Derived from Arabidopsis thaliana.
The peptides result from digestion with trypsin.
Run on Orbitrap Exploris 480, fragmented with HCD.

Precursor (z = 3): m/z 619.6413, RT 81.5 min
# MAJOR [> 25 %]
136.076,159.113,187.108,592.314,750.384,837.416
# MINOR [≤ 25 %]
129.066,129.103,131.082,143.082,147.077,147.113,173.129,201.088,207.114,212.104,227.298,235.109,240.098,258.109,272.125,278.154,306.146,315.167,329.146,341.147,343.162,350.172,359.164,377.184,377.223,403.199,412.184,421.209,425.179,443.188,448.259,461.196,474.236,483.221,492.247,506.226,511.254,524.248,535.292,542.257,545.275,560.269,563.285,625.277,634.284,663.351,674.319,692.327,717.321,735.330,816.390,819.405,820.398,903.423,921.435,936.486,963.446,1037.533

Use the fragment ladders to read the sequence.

Precursor record: m/z 619.6413 | charge 3+ | neutral mass 1855.902 Da.

Here is the y series, read from the C-terminus and starting from water plus a proton (19.018):
y1 147.113: +128.095 = K
y2 278.154: +131.041 = M
y3 377.223: +99.069 = V
y4 448.259: +71.036 = A
y5 535.292: +87.033 = S
y6 592.314: +57.022 = G
y7 663.351: +71.037 = A
y8 750.384: +87.033 = S
y9 837.416: +87.032 = S
y10 936.486: +99.070 = V
y11 1037.533: +101.047 = T
From the final y ion to the full peptide (MH+): 819.38 = unidentified residues

Reading the b ions from the N-terminus, with a proton (1.007) as the start:
b2 187.108: +186.101 = perhaps S + V (order unknown)
b3 350.172: +163.064 = Y
b4 421.209: +71.037 = A
b5 492.247: +71.038 = A
b6 563.285: +71.038 = A
b7 692.327: +129.042 = E
b9 921.435: +229.108 = perhaps Q + T (order unknown)

b 692.327 plus y 1037.533 differs from the neutral mass plus two protons by 128.06 = Q

From these steps alone: [186.101 Da]YAAAEQTVSSAGSAVMK.

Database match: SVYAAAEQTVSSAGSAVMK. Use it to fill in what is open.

SV weighs 186.100, for the gap of 186.101.
Its calculated mass is 1855.899 Da, and the precursor gives 1855.902.

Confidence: almost certain
Assignments:
147.11  y1
278.15  y2
377.22  y3
448.26  y4
535.29  y5
592.31  y6
663.35  y7
750.38  y8
837.42  y9
936.49  y10
1037.53  y11
187.11  b2
350.17  b3
421.21  b4
492.25  b5
563.29  b6
692.33  b7
921.44  b9
129.10  y1-H2O
819.41  y9-H2O
403.20  b4-H2O
474.24  b5-H2O
545.28  b6-H2O
674.32  b7-H2O
903.42  b9-H2O
159.11  a2
129.07  int AG
143.08  int AA
201.09  int AE
207.11  int YA-CO
235.11  int YA
240.10  int EQ-H2O
258.11  int EQ
272.13  int AAE
306.15  int YAA
315.17  int GSAV
329.15  int AEQ
343.16  int AAAE
377.18  int YAAA
136.08  imm(Y)